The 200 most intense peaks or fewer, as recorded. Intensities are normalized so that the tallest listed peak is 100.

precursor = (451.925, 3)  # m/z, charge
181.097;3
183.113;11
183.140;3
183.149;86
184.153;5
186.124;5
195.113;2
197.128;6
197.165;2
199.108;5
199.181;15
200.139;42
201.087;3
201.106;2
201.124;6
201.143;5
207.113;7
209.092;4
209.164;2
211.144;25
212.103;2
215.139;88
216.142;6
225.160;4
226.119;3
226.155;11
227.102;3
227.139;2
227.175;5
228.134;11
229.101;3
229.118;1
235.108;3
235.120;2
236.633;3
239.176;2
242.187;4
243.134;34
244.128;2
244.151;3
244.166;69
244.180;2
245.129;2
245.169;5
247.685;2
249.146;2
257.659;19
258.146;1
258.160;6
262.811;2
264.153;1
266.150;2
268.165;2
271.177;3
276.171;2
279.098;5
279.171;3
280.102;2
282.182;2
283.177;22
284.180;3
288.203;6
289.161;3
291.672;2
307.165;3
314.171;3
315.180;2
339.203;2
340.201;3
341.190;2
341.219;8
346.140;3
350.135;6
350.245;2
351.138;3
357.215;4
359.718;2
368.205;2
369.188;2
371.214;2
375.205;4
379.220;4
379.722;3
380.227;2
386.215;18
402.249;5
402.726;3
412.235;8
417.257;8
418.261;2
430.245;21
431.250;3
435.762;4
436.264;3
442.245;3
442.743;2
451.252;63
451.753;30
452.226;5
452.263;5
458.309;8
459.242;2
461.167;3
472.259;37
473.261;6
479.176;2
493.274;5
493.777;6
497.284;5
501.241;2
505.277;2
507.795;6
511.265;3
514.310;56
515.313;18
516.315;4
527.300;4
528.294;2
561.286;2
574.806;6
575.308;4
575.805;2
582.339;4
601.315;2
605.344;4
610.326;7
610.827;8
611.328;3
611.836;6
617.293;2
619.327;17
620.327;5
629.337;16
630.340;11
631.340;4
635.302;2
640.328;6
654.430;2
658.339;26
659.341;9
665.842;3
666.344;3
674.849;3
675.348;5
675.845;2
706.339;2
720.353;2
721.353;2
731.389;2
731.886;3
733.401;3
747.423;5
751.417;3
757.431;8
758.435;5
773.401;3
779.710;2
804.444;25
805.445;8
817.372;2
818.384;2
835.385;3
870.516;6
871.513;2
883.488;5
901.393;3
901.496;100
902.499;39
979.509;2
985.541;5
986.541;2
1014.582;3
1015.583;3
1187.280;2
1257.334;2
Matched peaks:
y2 +PK	244.17
y3 +M	375.21
y4 +P	472.26
y4^2+	236.63
y5 +F	619.33
y6 +K	747.42
y7 +G	804.44
y7^2+	402.73
y8 +P	901.50
y9 +L	1014.58
y9^2+	507.80
y10^3+ +P	371.21
b2 +IE	243.13
y2-H2O	226.16
y2-NH3	227.14
a2	215.14
int(LPG)	268.17
int(PGK)	283.18
int(PGKF)	430.25
int(PGKFP)	527.30
int(PGKFPM)	658.34
a2 M+1	216.14
y2 M+1	245.17
int(PGK) M+1	284.18
int(PGKF) M+1	431.25
y4 M+1	473.26
y5 M+1	620.33
int(PGKFPM) M+1	659.34
y7 M+1	805.45
y8 M+1	902.50
y9 M+1	1015.58
Best candidate: IEPLPGKFPMPK - 99%
Modifications: none; Molecular formula: C65H104N14O15S; Matched intensity: 40%; Backbone bonds with an ion: 9 of 11
Likely co-fragmented peptide: NLILEAYDLKDPNRK (4+), giving b2 228.13, b3 341.22, y3 417.26, y4 514.31, y5 629.34, y6 757.43, y7 870.52, y8 985.54

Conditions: Taxon: Chlorobaculum tepidum TLS. Experimental condition: material: whole cell lysate; time: 40 hours post incubation. Digestion enzyme: trypsin. Which fragmentation method? HCD.